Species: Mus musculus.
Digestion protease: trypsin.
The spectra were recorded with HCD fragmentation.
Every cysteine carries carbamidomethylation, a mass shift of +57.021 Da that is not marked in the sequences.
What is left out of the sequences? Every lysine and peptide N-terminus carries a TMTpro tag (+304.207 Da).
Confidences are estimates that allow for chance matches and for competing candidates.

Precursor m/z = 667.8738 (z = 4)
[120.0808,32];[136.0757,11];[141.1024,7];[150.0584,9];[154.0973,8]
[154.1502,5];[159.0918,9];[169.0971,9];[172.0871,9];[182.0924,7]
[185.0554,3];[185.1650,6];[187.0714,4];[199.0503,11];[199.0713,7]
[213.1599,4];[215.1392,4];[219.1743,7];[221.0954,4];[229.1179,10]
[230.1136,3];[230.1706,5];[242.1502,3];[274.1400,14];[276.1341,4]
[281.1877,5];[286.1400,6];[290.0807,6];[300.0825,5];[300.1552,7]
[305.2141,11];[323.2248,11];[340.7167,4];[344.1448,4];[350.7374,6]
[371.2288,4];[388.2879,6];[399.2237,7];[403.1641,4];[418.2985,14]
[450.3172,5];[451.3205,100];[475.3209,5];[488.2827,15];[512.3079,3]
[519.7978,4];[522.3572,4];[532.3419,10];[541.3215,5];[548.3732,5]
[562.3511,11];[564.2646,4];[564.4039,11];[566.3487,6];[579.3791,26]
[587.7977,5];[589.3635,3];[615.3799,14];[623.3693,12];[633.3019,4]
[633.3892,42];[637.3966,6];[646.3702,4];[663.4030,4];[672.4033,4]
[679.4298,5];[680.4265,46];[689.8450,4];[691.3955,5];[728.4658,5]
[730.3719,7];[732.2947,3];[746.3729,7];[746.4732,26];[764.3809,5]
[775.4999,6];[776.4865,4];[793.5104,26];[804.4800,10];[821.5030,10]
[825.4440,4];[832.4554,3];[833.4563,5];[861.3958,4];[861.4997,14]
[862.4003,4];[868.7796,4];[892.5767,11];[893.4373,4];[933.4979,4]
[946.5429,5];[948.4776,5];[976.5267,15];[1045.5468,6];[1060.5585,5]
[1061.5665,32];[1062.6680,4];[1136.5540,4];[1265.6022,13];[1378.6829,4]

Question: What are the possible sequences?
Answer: LGGTIDDCELVEGLVLTQK [very high, 99%]

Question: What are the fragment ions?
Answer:
451.3205 y1
680.4265 y3
633.3892 b4
793.5104 y4
579.3791 y2
746.4732 b5
976.5267 b7
418.2985 b1
615.3799 b4-H2O
861.4997 b6
1265.6022 b9
305.2141 intact tag
562.3511 y2-NH3
892.5767 y5
229.1179 int. ID
532.3419 b3
399.2237 int. LVEG
300.1552 int. EGL
775.4999 y4-H2O
290.0807 int. CE
185.1650 int. LV-CO
286.1400 int. VEG
728.4658 b5-H2O
1060.5585 y16-NH3(2+)
475.3209 b2
663.4030 y3-NH3
213.1599 int. LV
215.1392 int. TI
344.1448 int. IDD
340.7167 y3(2+)
1136.5540 b8
776.4865 y4-NH3
403.1641 int. CEL
1378.6829 b10
187.0714 int. EG
230.1136 int. TQ

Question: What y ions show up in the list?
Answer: y1, y2, y3, y4 and y5.